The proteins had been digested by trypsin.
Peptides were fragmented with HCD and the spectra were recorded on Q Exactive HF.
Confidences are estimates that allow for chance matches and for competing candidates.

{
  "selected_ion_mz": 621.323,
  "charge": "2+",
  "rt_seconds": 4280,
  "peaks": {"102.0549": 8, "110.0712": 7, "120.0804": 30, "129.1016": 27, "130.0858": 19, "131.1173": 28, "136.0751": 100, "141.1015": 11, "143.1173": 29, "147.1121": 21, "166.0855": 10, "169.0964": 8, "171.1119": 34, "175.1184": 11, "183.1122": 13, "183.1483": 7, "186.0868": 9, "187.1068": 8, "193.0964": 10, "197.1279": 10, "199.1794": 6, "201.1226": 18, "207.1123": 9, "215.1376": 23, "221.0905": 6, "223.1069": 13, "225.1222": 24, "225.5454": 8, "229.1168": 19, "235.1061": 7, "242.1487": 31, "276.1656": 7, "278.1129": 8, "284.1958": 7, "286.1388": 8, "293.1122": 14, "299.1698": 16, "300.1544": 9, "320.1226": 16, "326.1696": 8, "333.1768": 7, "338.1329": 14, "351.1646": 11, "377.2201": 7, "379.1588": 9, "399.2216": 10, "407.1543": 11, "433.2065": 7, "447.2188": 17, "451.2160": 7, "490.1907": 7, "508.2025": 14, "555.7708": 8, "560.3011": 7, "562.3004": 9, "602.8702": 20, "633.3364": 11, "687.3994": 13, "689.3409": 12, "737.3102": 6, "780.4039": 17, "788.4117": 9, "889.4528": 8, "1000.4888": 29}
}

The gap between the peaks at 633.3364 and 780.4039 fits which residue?
For a gap of 147.0675, the match is phenylalanine (F), with residue mass 147.0684.

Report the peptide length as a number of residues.
The peptide is 11 residues long.

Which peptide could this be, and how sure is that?
#1 LQGYFAGQVMK [firm]

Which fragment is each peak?
imm. F = 120.0804, y(1)-H2O+ = 129.1016, y(1)-NH3+ = 130.0858, imm. Y = 136.0751, y(1)+ = 147.1121, b(2)-NH3+ = 225.1222, b(2)+ = 242.1487, b(3)+ = 299.1698, y(3)+ = 377.2201, y(5)+ = 562.3004, y(6)+ = 633.3364, y(7)+ = 780.4039, y(9)+ = 1000.4888

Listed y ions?
y1, y3, y5, y6, y7 and y9.

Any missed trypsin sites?
It has none.